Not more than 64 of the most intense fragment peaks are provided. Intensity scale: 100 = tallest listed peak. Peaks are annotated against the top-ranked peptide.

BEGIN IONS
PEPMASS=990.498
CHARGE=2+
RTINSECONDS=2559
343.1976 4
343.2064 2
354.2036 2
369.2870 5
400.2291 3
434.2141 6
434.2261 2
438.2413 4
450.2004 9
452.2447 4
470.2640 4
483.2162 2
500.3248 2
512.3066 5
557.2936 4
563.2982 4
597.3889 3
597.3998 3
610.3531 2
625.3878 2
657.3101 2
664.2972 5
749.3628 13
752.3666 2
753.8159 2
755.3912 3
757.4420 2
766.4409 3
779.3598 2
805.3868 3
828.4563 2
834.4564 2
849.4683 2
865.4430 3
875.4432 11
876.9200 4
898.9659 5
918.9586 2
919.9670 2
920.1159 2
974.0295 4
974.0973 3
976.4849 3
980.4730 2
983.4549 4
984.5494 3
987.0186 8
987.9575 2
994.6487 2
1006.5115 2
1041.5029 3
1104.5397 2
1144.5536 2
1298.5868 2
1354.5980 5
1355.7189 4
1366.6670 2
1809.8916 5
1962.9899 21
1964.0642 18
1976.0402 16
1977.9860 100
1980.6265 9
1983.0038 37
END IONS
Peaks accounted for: 434.21 y3 +QMR; 749.36 y6 +SLD; 976.48 y8 +NL; 1104.54 y9 +Q; 1366.67 y11 +YV; 876.92 y15++; 1809.89 y16 +G; 470.26 b5; 557.29 b6 +S; 452.24 b5-H2O
Shortlist:
1. GLGEISGYVQNLSLDQMR - 0.90
PTMs: none
Calculated mass: 1978.9782 Da
Cleavages seen: 9 of 17
Organism: Caulobacter vibrioides
Neutral mass: 1978.981 Da

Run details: Organism of origin: Caulobacter vibrioides NA1000. The sample: strain: NA1000; material: whole cells. Digestion of the proteins employed trypsin. Instrument | timsTOF Pro.